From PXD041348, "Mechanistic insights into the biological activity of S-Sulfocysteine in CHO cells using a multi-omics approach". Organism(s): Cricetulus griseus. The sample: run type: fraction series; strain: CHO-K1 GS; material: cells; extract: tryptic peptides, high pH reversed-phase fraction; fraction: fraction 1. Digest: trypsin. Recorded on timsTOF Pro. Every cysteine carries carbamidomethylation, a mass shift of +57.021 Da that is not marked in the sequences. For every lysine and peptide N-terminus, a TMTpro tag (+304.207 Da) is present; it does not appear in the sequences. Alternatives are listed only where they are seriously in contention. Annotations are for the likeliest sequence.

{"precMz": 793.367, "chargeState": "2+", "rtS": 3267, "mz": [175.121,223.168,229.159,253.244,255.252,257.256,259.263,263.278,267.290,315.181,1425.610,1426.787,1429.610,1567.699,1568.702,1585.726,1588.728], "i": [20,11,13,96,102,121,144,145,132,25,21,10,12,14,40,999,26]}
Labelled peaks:
- y1 +R, 175.121
- p, 1585.726
Best candidate: NGETEVCMEGR
Certainty: low, 60%
Measured neutral mass: 1584.719 Da